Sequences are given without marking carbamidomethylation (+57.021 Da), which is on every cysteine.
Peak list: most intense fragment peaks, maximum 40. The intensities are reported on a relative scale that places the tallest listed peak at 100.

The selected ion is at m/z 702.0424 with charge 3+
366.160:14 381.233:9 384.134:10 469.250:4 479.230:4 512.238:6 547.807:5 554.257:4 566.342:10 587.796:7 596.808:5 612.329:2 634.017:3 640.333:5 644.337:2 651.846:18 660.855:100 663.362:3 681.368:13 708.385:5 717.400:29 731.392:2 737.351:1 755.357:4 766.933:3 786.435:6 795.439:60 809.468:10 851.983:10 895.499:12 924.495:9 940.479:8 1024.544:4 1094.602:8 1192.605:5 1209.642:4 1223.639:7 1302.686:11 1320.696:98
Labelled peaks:
381.233 → y3 +PHK
566.342 → y5 +GK
681.368 → y6 +N[Deamidated]
809.468 → y7 +K
924.495 → y8 +D
1094.602 → y10 +GI
547.807 → y10^2+
1223.639 → y11 +E
612.329 → y11^2+
1320.696 → y12 +P
660.855 → y12^2+
717.400 → y13^2+ +I
766.933 → y14^2+ +V
795.439 → y15^2+ +G
851.983 → y16^2+ +I
895.499 → y17^2+ +S
1302.686 → y12-H2O
651.846 → y12-H2O^2+
708.385 → y13-H2O^2+
786.435 → y15-H2O^2+
554.257 → b6-H2O
512.238 → int(PEGID)
640.333 → int(PEGIDK)
Assignment: EGQSIGVIPEGIDKN[Deamidated]GKPHK (prob. 98%)
Mods: deamidation on N15; Share of listed intensity explained: 85%; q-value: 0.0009; Observed mass: 2103.105 Da

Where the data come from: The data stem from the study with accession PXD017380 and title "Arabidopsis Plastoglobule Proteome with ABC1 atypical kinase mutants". This sample is of Arabidopsis thaliana origin. Proteins were proteolysed with trypsin. The mass spectrometer used for acquisition was Q Exactive.